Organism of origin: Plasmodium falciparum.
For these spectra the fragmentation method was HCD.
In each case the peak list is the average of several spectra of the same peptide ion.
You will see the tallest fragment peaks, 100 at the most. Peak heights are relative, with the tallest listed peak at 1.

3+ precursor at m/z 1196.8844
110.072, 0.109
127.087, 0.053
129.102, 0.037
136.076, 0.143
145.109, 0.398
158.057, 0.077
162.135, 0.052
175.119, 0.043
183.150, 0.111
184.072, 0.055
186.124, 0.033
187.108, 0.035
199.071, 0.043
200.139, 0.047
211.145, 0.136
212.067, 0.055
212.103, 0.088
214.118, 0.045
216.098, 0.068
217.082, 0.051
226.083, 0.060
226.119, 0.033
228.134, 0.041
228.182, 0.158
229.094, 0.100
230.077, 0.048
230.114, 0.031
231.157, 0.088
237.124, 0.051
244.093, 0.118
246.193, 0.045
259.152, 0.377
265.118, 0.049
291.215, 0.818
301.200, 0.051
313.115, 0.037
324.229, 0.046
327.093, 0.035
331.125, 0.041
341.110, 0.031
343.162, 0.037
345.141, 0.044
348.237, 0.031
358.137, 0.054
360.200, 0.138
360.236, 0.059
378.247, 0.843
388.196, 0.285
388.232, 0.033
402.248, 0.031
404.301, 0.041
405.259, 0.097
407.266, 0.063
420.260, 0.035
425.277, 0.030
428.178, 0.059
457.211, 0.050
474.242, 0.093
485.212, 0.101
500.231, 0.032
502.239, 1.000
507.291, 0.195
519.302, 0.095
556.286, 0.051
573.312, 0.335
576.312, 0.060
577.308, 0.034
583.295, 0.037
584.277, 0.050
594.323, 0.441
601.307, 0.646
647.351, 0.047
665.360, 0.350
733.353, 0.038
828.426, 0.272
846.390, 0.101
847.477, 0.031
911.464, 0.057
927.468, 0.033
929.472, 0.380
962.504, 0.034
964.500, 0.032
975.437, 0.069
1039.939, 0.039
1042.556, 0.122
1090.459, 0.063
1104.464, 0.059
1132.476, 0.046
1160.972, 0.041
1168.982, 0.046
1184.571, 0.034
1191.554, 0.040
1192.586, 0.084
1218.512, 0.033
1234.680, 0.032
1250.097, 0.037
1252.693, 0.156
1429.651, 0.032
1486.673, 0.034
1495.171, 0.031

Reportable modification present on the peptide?
Modified: yes (an iTRAQ 4-plex tag on the N-terminus and an iTRAQ 4-plex tag on K28).

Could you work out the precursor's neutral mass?
3587.631 Da, i.e. (m/z − 1.00728) × 3.

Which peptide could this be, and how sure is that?
(itraq4)-NENVMNEDDNNNNRFNEEPLITYASESK(itraq4) (confidence 0.99)

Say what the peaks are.
ion	m/z
y1	291.215
y2	378.247
y3	507.291
y4	594.323
y5	665.360
y6	828.426
y7	929.472
y8	1042.556
y10	1252.693
y15 2+	964.500
y19 2+	1192.586
y20 2+	1250.097
b1	259.152
b2	388.196
b3	502.239
b4	601.307
b6	846.390
b7	975.437
b8	1090.459
b16 2+	1039.939
b17 2+	1104.464
b18 2+	1168.982
y2-H2O	360.236
y4-H2O	576.312
y5-H2O	647.351
y7-H2O	911.464
y10-H2O	1234.680
b3-NH3	485.212
b4-H2O	583.295
b4-NH3	584.277
a1	231.157
a2	360.200
a3	474.242
a4	573.312
internal PL-CO	183.150
internal NV-CO	186.124
internal SE-H2O	199.071
internal PL	211.145
internal NV	214.118
internal EN-CO	216.098
internal SE	217.082
internal EN-H2O	226.083
internal NN	229.094
internal DN	230.077
internal TY-CO	237.124
internal EN	244.093
internal TY	265.118
internal PLI	324.229
internal ENV	343.162
internal PLIT	425.277
Imm-Y	136.076
tag ion	145.109
y4-H2O isotope	577.308

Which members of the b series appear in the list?
b1, b2, b3, b4, b6, b7, b8, b16, b17 and b18.

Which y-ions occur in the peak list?
y1, y2, y3, y4, y5, y6, y7, y8, y10, y15, y19 and y20.